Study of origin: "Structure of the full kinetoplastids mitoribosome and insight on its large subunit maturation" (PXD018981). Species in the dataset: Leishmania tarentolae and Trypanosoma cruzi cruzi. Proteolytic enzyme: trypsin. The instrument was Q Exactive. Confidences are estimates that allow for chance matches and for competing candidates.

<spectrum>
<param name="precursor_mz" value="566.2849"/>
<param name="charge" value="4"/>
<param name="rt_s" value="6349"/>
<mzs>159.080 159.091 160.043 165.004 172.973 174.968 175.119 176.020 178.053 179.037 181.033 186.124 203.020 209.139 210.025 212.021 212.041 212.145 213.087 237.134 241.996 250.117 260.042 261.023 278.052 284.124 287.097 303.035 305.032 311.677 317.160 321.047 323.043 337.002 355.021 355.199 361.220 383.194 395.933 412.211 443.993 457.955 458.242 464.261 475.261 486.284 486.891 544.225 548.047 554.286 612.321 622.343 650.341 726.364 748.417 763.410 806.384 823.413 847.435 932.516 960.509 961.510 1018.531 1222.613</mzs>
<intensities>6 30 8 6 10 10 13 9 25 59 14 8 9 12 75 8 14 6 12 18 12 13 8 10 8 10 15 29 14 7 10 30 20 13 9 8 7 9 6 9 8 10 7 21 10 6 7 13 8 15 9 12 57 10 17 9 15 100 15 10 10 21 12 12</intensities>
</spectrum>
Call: HVLNWLNYDGNLPNHNSVR
Posterior probability: 0.99
Mods: none | Formula: C100H148N32O29 | Monoisotopic mass: 2261.1090 Da | Precursor error: +0.7 ppm | Share of listed intensity explained: 36% | Backbone bonds with an ion: 10 of 18 | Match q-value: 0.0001 | Taxon: Trypanosoma cruzi | Precursor neutral mass: 2261.110 Da | Order taken from the database: H1-V2, L3-N4, L6-D9, G10-L12, S17-V18
Fragment ions: 159.091 is immonium W | 175.119 is y1 | 209.139 is a2 | 237.134 is b2 | 287.097 is int. DGN | 317.160 is b5-NH3^2+ | 361.220 is y3 | 412.211 is y7^2+ | 464.261 is b4 | 475.261 is y4 | 554.286 is y10^2+ | 612.321 is y5 | 622.343 is a5 | 650.341 is b5 | 726.364 is y6 | 806.384 is y7-NH3 | 823.413 is y7